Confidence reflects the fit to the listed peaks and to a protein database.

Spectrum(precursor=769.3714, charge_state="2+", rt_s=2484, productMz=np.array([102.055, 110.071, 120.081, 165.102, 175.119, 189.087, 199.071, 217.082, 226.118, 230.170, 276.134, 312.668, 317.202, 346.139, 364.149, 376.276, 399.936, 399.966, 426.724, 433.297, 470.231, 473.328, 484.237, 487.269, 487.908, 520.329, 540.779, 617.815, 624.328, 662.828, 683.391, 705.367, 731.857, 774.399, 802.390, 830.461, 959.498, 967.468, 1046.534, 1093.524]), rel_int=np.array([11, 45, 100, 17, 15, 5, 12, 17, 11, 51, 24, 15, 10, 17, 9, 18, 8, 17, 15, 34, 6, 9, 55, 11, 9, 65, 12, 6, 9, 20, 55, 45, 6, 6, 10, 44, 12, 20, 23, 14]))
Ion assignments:
m/z 102.055: imm E
m/z 120.081: imm F
m/z 189.087: a2
m/z 199.071: b2-18
m/z 217.082: b2
m/z 230.170: tag ion
m/z 276.134: FQ internal
m/z 346.139: b3-18
m/z 364.149: b3
m/z 376.276: y1
m/z 433.297: y2
m/z 520.329: y3
m/z 683.391: y4
m/z 830.461: y5
m/z 959.498: y6
m/z 1046.534: y7
Interpretation: DTFQSEFYSGK[TMT6plex], 99%
Theoretical neutral mass: 1536.7299 Da; Error: -1.1 ppm; Share of listed intensity explained: 56%; Bond coverage: 9 of 10; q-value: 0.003; Precursor neutral mass: 1536.728 Da; Order not shown by the fragments: D1-T2

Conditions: The origin of the sample is Rattus norvegicus. The protease here was trypsin. The peptide ions were fragmented by HCD; the mass spectrometer was Q Exactive.